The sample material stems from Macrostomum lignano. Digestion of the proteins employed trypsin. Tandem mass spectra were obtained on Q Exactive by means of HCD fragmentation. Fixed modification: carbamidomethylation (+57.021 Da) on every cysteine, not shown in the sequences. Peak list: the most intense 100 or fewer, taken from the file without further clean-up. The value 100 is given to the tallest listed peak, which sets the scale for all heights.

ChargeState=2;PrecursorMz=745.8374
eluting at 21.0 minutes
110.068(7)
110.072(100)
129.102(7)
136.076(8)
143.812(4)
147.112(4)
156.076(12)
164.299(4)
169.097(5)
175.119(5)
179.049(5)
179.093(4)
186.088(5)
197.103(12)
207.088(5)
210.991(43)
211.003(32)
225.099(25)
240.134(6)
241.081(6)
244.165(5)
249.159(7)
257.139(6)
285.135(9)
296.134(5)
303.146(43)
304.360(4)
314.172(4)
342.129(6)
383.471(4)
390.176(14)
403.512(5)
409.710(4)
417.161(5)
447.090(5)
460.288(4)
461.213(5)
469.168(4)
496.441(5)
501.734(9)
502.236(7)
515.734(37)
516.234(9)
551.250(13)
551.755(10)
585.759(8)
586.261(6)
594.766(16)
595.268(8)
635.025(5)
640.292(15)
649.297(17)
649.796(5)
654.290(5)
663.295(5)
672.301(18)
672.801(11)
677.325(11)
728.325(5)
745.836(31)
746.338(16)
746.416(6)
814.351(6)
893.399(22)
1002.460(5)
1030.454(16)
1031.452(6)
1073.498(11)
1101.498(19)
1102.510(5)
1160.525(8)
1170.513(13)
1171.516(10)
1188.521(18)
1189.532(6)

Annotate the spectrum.
ion	m/z
y2 +HF	303.146
y3 +S	390.176
y4 +A	461.213
y7 +SEH	814.351
b5	677.325
b7 +SE	893.399
b8 +H	1030.454
b8^2	515.734
b9 +A	1101.498
b9^2	551.250
b10 +S	1188.521
b10^2	594.766
b11^2 +H	663.295
y2-H2O	285.135
b10-H2O	1170.513
b10-H2O^2	585.759
b11-H2O^2	654.290
a2	249.159
a8	1002.460
a9	1073.498
a10	1160.525
precursor^2	745.836
internal SH-CO	197.103
internal SH-H2O	207.088
internal SH	225.099
internal HAS	296.134
internal DSEH	469.168
imm H	110.072
imm Y	136.076
b8^2+i	516.234
b9^2+i	551.755
b10-H2O^2+i	586.261
b10^2+i	595.268
precursor^2+i	746.338
b8+i	1031.452
b9+i	1102.510
b10-H2O+i	1171.516
b10+i	1189.532

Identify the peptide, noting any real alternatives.
1) YIREDSEHASHF [high, 99%]

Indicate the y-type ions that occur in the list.
y2, y3, y4 and y7.

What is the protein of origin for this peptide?
VWFD domain-containing protein (A0A1I8H5S9), residues 997 to 1008 (not unique: other genes encoding it, 3).